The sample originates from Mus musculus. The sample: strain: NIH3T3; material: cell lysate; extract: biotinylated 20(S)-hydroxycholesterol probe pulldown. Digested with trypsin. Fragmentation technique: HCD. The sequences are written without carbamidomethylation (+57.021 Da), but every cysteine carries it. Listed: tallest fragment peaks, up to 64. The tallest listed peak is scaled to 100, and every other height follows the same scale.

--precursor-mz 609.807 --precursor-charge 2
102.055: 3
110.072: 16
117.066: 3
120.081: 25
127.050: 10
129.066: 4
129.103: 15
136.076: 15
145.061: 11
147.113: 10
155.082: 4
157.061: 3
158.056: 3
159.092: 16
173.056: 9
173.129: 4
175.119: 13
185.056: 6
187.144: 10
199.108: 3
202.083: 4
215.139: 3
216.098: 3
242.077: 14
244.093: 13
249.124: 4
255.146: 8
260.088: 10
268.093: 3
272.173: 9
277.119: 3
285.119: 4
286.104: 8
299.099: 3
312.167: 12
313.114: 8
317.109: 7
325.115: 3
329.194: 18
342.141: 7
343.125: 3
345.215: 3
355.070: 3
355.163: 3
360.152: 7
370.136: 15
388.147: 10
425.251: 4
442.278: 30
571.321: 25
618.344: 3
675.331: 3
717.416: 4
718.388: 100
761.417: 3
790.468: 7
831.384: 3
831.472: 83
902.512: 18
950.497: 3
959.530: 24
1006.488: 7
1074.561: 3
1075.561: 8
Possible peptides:
* GSDGAIFELGPR (very strong)
Modified residues: none
Calculated mass: 1217.6041 Da
Explained intensity: 72%
Bonds covered: 10 of 11
Protein match: Protoporphyrinogen oxidase (Ppox, P51175)
Observed mass: 1217.599 Da
Identified fragments: 102.055 imm. E | 117.066 a2 | 120.081 imm. F | 127.050 b2-H2O | 129.066 internal-GA | 145.061 b2 | 155.082 internal-GP | 173.056 internal-DG | 175.119 y1 | 242.077 b3-H2O | 244.093 internal-DGA | 249.124 internal-FE-CO | 255.146 y2-NH3 | 260.088 b3 | 272.173 y2 | 277.119 internal-FE | 299.099 b4-H2O | 312.167 y3-NH3 | 317.109 b4 | 329.194 y3 | 360.152 a5 | 370.136 b5-H2O | 388.147 b5 | 425.251 y4-NH3 | 442.278 y4 | 571.321 y5 | 718.388 y6 | 831.472 y7 | 902.512 y8 | 959.530 y9 | 1074.561 y10